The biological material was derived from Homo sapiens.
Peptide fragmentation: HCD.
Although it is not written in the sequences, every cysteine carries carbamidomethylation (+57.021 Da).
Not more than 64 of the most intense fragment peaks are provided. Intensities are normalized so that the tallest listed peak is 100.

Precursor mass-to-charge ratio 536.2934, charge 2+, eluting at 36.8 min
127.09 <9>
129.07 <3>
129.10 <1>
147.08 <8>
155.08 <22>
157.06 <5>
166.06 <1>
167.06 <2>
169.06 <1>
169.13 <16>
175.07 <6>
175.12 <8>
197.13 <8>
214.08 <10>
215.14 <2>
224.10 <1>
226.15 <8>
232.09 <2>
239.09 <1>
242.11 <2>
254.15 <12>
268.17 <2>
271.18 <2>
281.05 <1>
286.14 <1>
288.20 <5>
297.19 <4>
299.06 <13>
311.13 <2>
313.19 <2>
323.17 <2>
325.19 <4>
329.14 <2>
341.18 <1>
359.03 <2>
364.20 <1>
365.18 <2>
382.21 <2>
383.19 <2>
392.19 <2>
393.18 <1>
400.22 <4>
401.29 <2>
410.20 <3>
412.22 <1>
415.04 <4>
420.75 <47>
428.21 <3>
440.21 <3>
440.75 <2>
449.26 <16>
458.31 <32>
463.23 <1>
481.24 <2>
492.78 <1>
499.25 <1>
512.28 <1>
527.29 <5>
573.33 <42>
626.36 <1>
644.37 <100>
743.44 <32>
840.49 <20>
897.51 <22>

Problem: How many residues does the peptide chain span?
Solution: A total of 11 residues.

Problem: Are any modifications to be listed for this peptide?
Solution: No, none to report.

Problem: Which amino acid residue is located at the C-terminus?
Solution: R, that is, arginine.

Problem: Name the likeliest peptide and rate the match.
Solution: SSGPVADGIIR
Probability: 99%
Close rivals: n/a

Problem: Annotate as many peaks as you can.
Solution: 644.37 = y6; 420.75 = y8++; 573.33 = y5; 458.31 = y4; 743.44 = y7; 897.51 = y9; 155.08 = int GP; 840.49 = y8; 449.26 = y9++; 169.13 = int PV-CO; 254.15 = int GPV; 214.08 = b3-H2O; 127.09 = int GP-CO; 175.12 = y1; 197.13 = int PV; 147.08 = a2; 175.07 = b2; 157.06 = b2-H2O; 288.20 = y2; 527.29 = prec-H2O++; 400.22 = a5; 325.19 = int GPVA; 428.21 = b5; 410.20 = b5-H2O; 383.19 = int PVAD; 329.14 = b4; 481.24 = b6-H2O; 440.75 = y9-NH3++; 232.09 = b3; 271.18 = y2-NH3; 268.17 = int PVA; 401.29 = y3; 311.13 = b4-H2O; 242.11 = int SGP; 341.18 = int SGPV; 492.78 = y10++; 499.25 = b6; 224.10 = int SGP-H2O; 286.14 = int VAD; 626.36 = y6-H2O

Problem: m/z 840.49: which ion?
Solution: The ion y8 gives the peak at m/z 840.49; it corresponds to the last 8 residues (PVADGIIR), charge 1+.